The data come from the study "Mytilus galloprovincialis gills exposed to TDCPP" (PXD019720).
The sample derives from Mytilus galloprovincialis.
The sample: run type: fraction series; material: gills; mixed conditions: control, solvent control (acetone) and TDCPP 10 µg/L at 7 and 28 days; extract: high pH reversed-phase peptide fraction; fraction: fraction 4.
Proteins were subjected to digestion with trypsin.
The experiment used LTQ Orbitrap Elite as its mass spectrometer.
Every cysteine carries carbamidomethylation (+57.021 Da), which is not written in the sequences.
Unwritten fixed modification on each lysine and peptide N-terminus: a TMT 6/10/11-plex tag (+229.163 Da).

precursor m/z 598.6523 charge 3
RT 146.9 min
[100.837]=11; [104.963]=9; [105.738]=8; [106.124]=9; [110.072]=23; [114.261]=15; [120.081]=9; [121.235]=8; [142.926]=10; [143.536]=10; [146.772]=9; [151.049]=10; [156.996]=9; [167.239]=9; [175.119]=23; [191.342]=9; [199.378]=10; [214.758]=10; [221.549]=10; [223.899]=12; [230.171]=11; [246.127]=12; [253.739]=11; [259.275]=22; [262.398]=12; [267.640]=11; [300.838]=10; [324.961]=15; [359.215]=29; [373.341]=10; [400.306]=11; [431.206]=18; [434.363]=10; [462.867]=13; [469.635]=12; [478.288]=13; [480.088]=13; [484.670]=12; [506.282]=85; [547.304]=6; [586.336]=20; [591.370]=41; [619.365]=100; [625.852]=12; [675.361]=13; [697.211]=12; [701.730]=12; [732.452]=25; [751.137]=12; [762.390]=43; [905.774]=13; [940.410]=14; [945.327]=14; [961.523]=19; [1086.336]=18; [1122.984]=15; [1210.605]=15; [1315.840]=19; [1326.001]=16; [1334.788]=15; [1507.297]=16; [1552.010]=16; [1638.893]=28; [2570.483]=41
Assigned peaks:
120.081,imm F
175.119,y1
230.171,tag ion
359.215,b1
431.206,y3-17
478.288,a2
506.282,b2
547.304,y4
591.370,a3
619.365,b3
675.361,y5
732.452,b4
762.390,y6
961.523,b6
Matches: {"EFIINDASQVCLR": 0.99}
Modifications: only the fixed ones
Share of listed intensity explained: 39%
Cleavages seen: 9 of 12
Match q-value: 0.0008
From protein: Poly [ADP-ribose] polymerase (MGAL_10B032600, A0A8B6CYA7)
Position in protein: 1964-1976
Precursor neutral mass: 1792.935 Da
Order taken from the database: N5-D6, V10-L12